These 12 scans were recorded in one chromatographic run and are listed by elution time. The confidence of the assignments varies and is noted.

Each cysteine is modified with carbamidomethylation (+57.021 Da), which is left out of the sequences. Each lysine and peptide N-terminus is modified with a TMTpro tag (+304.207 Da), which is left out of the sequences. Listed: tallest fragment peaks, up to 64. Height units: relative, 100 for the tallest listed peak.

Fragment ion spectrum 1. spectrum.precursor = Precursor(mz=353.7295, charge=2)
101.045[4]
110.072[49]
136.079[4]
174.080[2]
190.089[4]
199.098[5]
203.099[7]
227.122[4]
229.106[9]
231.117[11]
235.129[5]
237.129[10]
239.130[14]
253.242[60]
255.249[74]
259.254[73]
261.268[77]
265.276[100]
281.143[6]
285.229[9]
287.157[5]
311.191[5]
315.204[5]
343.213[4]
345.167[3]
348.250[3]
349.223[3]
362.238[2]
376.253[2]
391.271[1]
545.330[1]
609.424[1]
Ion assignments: none made
Call: no confident match

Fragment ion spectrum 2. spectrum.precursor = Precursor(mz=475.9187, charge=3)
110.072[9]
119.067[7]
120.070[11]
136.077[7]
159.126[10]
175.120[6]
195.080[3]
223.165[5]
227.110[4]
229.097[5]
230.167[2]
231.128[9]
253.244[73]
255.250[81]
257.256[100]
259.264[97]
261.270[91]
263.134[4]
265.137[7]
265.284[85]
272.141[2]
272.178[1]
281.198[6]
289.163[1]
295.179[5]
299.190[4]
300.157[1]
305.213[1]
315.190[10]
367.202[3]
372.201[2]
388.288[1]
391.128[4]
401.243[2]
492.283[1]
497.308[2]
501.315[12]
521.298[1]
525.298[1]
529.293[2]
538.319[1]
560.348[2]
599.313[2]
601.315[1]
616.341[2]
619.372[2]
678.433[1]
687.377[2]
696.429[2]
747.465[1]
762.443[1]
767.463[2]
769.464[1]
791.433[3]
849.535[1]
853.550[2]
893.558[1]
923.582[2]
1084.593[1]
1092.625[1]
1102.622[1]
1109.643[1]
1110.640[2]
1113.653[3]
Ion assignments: none made
Call: unassigned

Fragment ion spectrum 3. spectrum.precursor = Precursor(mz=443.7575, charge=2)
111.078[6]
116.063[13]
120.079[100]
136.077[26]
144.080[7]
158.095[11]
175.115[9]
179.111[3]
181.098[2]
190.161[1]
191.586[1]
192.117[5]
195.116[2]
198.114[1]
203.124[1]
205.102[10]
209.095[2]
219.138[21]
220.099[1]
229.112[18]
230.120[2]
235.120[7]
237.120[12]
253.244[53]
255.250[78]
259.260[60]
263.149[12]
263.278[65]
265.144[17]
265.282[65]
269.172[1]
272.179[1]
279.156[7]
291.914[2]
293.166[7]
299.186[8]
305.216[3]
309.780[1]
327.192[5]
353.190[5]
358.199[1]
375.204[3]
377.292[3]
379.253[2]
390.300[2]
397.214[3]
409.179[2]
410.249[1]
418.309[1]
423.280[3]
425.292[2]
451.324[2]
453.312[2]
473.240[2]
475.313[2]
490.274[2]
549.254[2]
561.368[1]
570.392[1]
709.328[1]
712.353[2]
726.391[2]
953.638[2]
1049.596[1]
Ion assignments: none made
Call: unidentified

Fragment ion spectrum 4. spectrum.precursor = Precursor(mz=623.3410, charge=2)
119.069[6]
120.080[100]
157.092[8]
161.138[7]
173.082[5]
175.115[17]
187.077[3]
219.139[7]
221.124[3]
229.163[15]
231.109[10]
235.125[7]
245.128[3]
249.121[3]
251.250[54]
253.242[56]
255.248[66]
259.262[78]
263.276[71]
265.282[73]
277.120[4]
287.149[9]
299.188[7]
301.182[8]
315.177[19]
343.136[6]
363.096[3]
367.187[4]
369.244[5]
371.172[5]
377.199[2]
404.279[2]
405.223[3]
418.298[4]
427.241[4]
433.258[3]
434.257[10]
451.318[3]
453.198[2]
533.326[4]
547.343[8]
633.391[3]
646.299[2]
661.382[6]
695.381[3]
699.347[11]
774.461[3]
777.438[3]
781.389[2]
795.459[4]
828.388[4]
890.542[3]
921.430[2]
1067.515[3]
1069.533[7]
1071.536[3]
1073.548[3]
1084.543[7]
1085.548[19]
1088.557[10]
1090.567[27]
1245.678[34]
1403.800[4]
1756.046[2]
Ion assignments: 120.080 (imm(F)), 418.298 (b1), 547.343 (b2), 699.347 (y5), 777.438 (b4-H2O), 795.459 (b4), 828.388 (y6), 1245.678 (precursor)
Call: IEFTFER [35%]

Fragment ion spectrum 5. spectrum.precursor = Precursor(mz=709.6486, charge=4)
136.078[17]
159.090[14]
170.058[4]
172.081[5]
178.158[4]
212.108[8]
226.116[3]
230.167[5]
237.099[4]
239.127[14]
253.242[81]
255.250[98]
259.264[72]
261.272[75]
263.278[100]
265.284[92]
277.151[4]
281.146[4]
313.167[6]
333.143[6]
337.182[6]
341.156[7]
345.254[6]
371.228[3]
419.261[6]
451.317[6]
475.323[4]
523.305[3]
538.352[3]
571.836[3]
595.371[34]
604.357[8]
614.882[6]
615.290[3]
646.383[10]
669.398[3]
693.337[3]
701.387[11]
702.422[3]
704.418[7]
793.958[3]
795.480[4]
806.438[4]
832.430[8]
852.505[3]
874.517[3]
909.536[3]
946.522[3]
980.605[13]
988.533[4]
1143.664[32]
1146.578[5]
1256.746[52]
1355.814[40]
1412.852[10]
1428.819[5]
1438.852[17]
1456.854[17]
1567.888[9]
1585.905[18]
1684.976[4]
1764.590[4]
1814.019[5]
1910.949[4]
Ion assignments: none made
Call: none found

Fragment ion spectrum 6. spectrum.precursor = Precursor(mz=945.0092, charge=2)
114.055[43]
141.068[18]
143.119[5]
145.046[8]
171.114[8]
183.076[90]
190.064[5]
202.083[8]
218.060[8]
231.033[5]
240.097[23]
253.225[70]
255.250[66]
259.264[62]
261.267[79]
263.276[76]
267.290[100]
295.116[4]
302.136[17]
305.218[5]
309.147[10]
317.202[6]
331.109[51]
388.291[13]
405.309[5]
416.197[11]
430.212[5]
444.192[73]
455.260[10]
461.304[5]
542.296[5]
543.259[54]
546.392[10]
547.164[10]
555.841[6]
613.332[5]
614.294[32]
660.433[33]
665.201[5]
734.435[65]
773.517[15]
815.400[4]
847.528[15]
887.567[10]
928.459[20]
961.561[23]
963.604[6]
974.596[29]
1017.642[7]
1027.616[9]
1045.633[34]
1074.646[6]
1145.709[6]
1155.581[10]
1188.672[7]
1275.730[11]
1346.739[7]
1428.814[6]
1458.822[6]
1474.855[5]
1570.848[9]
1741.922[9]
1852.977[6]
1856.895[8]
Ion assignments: none made
Call: no reliable match

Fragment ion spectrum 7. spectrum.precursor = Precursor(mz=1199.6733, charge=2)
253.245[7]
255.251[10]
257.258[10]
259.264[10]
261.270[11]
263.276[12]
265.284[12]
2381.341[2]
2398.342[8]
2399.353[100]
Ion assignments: none made
Call: not identified

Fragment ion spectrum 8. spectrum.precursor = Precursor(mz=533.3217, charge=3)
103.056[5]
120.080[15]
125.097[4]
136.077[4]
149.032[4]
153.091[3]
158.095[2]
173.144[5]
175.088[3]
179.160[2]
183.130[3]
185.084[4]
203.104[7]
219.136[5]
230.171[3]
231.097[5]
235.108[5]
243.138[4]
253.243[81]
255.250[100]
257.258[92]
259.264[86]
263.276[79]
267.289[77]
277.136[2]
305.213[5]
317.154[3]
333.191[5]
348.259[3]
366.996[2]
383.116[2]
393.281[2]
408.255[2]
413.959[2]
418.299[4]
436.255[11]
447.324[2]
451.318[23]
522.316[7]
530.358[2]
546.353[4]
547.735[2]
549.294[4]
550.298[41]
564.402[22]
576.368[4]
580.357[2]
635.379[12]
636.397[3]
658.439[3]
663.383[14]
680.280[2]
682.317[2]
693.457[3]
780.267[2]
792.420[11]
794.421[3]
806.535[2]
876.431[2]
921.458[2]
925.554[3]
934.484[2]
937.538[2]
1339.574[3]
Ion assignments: 305.213 (cleaved tag), 408.255 (a1), 436.255 (b1), 451.318 (y1), 550.298 (b2), 564.402 (y2), 635.379 (a3), 663.383 (b3), 792.420 (b4), 806.535 (y4), 921.458 (b5)
Call: MNIEELLK [95%]
PTMs: only the fixed ones
Elemental formula: C59[13C]14H126N12[15N]4O20S
Intensity explained: 18%

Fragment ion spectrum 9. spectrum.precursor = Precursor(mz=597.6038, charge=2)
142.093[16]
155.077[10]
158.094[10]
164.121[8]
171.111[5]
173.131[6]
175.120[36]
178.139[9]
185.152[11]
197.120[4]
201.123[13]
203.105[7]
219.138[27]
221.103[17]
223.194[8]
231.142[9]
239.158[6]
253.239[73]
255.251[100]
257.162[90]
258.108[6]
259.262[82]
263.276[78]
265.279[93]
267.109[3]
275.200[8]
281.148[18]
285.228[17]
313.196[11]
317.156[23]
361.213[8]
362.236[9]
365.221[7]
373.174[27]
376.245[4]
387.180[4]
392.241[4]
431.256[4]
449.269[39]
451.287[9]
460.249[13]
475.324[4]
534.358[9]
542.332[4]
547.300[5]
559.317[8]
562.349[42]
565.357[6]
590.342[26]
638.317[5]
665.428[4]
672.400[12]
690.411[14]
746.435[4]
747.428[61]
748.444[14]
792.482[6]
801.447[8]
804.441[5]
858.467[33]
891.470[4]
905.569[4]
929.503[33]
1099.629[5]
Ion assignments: none made
Call: none found
Several fragments fit a peptide of similar m/z: SGLQGLAGEIVGEVR (3+), giving 175.120 (y1), 449.269 (b2), 460.249 (y4), 559.317 (y5), 562.349 (b3), 672.400 (y6), 690.411 (b4), 747.428 (b5), 801.447 (y7), 858.467 (y8), 929.503 (y9)

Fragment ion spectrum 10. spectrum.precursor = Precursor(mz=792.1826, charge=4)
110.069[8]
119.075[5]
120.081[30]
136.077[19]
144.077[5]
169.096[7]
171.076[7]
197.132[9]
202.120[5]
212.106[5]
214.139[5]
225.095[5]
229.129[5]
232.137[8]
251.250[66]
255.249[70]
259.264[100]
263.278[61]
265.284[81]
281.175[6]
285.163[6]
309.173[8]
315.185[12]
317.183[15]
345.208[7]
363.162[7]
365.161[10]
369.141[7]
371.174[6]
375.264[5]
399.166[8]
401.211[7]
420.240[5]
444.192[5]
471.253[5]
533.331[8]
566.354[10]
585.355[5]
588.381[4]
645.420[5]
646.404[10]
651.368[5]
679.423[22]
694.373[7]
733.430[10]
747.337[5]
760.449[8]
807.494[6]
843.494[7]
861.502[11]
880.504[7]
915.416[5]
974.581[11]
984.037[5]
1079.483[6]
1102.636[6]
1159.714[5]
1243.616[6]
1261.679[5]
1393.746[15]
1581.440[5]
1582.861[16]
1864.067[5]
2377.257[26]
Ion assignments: none made
Call: unassigned

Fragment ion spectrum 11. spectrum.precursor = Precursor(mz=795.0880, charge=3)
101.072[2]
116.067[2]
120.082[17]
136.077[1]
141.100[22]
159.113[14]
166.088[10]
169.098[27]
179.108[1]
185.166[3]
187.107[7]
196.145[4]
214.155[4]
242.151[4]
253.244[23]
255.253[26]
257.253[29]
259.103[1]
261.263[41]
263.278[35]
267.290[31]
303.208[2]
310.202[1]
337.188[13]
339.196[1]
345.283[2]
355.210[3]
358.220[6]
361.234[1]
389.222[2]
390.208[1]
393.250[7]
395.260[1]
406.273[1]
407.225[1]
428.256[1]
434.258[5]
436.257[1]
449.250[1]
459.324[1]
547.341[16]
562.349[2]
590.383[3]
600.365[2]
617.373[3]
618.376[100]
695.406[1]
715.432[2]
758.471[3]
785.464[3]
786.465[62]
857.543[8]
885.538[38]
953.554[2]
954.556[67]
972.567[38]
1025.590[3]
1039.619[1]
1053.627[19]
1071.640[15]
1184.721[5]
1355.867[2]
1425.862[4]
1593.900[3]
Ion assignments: 136.077 (imm(Y)), 259.103 (int(SGN)), 434.258 (b1), 590.383 (a3), 600.365 (b3-H2O), 618.376 (b3), 715.432 (b4), 857.543 (a6), 885.538 (b6), 954.556 (b7-H2O), 972.567 (b7)
Call: EALPGLSSTATSSGNPALYSR [30%]

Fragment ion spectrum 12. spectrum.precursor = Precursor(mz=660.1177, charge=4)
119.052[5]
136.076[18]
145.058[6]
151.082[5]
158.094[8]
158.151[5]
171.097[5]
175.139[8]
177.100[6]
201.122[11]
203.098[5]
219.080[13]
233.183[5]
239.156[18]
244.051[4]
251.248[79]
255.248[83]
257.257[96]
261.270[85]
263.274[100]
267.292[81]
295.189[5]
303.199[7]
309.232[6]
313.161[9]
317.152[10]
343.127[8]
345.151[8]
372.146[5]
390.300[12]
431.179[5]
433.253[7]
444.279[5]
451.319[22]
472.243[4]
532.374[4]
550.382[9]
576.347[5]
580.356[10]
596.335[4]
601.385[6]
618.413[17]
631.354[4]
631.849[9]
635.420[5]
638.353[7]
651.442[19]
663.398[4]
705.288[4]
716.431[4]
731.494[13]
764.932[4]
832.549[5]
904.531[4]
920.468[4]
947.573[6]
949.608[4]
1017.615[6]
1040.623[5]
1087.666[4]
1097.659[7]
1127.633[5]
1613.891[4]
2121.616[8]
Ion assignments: 451.319 (y1), 663.398 (b3), 920.468 (b14²⁺), 1040.623 (y6)
Call: AMRQEGAQHGARLESLFK [45%]

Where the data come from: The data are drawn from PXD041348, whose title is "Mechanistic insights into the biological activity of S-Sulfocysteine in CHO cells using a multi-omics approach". Species: Cricetulus griseus. Recorded for this sample: run type: fraction series; strain: CHO-K1 GS; material: cells; extract: tryptic peptides, high pH reversed-phase fraction; fraction: fraction 3. Digestion enzyme: trypsin. MS/MS acquired on timsTOF Pro.